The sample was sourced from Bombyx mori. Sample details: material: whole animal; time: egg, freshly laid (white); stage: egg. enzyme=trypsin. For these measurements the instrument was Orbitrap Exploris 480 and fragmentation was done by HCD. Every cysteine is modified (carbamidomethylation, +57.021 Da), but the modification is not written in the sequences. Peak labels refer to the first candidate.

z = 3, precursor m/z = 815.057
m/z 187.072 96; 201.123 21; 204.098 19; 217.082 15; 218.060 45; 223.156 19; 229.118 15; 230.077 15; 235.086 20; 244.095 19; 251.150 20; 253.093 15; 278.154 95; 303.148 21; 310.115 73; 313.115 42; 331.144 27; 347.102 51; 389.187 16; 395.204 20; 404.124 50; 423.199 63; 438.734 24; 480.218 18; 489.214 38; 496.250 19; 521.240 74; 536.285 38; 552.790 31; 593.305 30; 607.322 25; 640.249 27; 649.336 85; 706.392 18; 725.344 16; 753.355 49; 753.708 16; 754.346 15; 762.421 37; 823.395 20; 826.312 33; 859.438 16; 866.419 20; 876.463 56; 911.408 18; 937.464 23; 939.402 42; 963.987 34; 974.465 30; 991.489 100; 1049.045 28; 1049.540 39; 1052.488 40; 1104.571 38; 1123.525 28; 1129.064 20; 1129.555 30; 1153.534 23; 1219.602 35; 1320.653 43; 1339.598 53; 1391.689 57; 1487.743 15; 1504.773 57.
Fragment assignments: y2 +MK = 278.154 | y4 +NE = 521.240 | y5 +K = 649.336 | y6 +L = 762.421 | y7 +N = 876.463 | y7++ = 438.734 | y8 +D = 991.489 | y8++ = 496.250 | y9 +I = 1104.571 | y9++ = 552.790 | y10 +D = 1219.602 | y11 +T = 1320.653 | y12 +A = 1391.689 | y13 +L = 1504.773 | y17++ = 963.987 | y19++ +GI = 1049.045 | y20++ +C = 1129.064 | b2 +GE = 187.072 | b3 +C = 347.102 | b4 +G = 404.124 | b8 = 826.312 | b9 +I = 939.402 | b10 +L = 1052.488 | b11 +A = 1123.525 | b13 +TD = 1339.598 | y3-H2O = 389.187 | y7-NH3 = 859.438 | y8-NH3 = 974.465 | y13-NH3 = 1487.743 | a9 = 911.408 | int(DI-CO) = 201.123 | int(TD) = 217.082 | int(CG) = 218.060 | int(HI-CO) = 223.156 | int(DI) = 229.118 | int(DN) = 230.077 | int(NE) = 244.095 | int(HI) = 251.150 | int(DH) = 253.093 | int(GDH) = 310.115 | int(CGI) = 331.144 | int(IGDH) = 423.199 | y19++ isotope = 1049.540
Candidates:
- GECGIGDHILATDIDNLKNEMK (99%)
Mods: only the fixed ones; Chemical formula: C101H167N29O37S2; Intensity explained: 76%; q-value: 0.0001; Order not fixed by the main ion series: G1-E2, G6-H8, N19-E20, M21-K22